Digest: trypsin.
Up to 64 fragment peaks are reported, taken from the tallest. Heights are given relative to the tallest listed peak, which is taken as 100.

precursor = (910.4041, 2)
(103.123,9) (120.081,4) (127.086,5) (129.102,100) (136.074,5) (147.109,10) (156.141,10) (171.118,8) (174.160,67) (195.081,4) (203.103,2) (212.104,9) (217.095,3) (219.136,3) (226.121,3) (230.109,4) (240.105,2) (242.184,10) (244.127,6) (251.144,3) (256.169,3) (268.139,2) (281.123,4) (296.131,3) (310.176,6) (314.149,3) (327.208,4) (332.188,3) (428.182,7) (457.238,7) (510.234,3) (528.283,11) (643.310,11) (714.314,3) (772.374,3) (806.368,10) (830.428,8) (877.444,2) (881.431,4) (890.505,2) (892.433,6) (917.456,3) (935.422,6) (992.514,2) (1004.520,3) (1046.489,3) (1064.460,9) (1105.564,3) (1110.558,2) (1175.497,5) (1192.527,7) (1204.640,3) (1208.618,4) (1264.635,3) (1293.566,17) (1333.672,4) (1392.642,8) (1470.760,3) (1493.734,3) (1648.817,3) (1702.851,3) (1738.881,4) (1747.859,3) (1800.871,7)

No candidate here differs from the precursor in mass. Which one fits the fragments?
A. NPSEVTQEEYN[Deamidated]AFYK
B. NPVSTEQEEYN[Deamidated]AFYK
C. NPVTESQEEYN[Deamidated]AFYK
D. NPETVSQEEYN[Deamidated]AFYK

The answer is A, NPSEVTQEEYN[Deamidated]AFYK.

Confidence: 99%
Identified fragments:
m/z 129.102: y1-H2O
m/z 1293.566: y10
m/z 643.310: y5
m/z 528.283: y4
m/z 806.368: y6
m/z 212.104: b2
m/z 1064.460: y8
m/z 1392.642: y11
m/z 428.182: b4
m/z 457.238: y3
m/z 1192.527: y9
m/z 310.176: y2
m/z 935.422: y7
m/z 1175.497: y9-NH3
m/z 136.074: immonium Y
m/z 120.081: immonium F
m/z 281.123: b3-H2O